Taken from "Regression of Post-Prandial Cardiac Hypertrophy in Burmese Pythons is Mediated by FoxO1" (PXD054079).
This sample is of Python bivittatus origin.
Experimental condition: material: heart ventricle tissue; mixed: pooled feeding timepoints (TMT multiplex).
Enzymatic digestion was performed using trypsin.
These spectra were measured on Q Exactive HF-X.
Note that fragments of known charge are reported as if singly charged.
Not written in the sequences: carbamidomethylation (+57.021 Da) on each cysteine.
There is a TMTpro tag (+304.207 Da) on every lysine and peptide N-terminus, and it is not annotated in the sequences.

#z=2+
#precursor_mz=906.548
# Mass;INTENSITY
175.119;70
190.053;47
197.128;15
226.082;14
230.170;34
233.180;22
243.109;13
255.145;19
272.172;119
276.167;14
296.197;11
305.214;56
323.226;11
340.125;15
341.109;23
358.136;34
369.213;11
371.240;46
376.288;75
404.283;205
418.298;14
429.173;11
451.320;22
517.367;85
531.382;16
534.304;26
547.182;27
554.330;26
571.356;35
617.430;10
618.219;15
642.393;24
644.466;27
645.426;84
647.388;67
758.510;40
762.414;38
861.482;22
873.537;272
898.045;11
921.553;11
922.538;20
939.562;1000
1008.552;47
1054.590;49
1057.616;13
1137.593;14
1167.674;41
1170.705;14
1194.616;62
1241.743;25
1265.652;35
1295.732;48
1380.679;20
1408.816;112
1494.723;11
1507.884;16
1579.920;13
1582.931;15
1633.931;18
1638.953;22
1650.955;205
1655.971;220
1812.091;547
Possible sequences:
1. VLQLDPSLAPVVTR (99%)
Modified residues: only the fixed ones; Calculated monoisotopic mass: 1811.0841 Da; Matched intensity: 68%; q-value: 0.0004; Protein: peptidylprolyl isomerase (AIP, A0A9F2R5C3); Position in protein: 291-304
Ion assignments: 939.56 (y9); 1812.09 (precursor); 873.54 (b5); 404.28 (b1); 1408.82 (y13); 517.37 (b2); 645.43 (b3); 376.29 (a1); 175.12 (y1); 305.21 (cleaved tag); 1054.59 (y10); 1295.73 (y12); 1167.67 (y11); 758.51 (b4); 571.36 (y5); 554.33 (y5-17); 1241.74 (b9); 642.39 (y6); 922.54 (y9-17); 197.13 (int PV); 1170.71 (b8); 276.17 (y2); 1057.62 (b7); 369.21 (int PSLA); 921.55 (y9-18); 296.20 (int PVV); 617.43 (a3)